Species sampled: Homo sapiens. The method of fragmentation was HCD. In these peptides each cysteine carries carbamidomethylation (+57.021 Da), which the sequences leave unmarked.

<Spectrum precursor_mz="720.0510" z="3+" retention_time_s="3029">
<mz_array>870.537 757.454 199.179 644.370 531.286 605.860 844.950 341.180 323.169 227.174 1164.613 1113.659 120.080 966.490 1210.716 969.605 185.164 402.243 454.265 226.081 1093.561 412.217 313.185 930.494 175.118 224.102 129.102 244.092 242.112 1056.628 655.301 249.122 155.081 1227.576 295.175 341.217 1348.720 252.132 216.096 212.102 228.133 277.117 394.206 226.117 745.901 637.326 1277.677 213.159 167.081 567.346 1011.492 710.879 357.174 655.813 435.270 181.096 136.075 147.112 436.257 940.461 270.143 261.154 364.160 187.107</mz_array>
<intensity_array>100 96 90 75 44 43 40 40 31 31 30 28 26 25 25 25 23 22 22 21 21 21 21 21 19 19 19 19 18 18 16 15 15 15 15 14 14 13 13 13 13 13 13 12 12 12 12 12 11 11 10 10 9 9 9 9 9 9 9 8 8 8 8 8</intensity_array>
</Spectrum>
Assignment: IINEPTAAAIAYGLDRRGAGE (90%)
PTMs: none | Formula: C93H152N28O31 | Explained intensity: 23% | Bond coverage: 9 of 20 | Organism: Homo sapiens | Residues whose order the peaks leave open: P5-T6, I10-A11, G13-D15, R16-E21
Annotation: [(136.075, "imm. Y"), (199.179, "a2"), (227.174, "b2"), (323.169, "y6²⁺"), (341.217, "b3"), (745.901, "y15²⁺"), (844.950, "y17²⁺"), (930.494, "y9"), (966.490, "y19²⁺"), (1093.561, "y10"), (1277.677, "y12"), (1348.720, "y13")]